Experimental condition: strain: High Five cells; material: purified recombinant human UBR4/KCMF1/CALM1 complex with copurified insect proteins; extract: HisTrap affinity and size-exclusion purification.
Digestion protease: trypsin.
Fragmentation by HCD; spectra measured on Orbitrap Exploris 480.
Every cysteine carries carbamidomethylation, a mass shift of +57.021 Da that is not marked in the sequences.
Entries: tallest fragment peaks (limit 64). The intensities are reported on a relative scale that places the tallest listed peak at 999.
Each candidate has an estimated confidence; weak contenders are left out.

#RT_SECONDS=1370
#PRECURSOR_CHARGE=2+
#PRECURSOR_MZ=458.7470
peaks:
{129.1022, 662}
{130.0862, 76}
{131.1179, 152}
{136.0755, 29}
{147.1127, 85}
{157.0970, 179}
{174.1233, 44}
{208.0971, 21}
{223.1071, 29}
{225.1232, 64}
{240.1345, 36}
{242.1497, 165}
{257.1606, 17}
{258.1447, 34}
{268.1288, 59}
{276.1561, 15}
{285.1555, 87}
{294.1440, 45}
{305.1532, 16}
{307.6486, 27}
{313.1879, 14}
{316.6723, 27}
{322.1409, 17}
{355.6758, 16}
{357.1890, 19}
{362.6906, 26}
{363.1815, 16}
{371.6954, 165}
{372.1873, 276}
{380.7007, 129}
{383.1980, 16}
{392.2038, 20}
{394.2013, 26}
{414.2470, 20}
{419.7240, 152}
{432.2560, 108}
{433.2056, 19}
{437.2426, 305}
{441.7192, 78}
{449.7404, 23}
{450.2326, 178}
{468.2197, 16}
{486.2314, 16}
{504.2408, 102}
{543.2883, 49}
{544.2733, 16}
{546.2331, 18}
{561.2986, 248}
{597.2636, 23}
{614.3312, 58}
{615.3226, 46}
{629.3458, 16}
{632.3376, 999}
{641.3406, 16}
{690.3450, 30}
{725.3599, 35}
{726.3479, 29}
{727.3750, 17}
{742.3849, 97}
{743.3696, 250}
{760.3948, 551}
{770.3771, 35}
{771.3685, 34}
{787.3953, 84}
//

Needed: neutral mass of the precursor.
In daltons, 915.479, from (m/z − 1.00728) × 2.

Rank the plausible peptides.
(carb)-LQAEREK (85%)

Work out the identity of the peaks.
129.1022  a_1
130.0862  y_1-NH3
147.1127  y_1
157.0970  b_1
257.1606  a_2
258.1447  y_2-H2O
268.1288  b_2-NH3
276.1561  y_2
285.1555  b_2
316.6723  y_5 2+
357.1890  int AER
371.6954  y_6-H2O 2+
372.1873  y_6-NH3 2+
380.7007  y_6 2+
414.2470  y_3-H2O
432.2560  y_3
449.7404  precursor-H2O 2+
450.2326  precursor-NH3 2+
486.2314  int AERE
543.2883  y_4-H2O
544.2733  y_4-NH3
561.2986  y_4
614.3312  y_5-H2O
632.3376  y_5
641.3406  b_5
742.3849  y_6-H2O
743.3696  y_6-NH3
760.3948  y_6
770.3771  b_6

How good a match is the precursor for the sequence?
That is an error of +2.2 ppm, since the calculated m/z is 458.7460.

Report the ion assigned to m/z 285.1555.
You are looking at b_2 at m/z 285.1555, which corresponds to the first 2 residues (LQ), charge 1+.

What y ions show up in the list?
y1, y2, y3, y4, y5 and y6.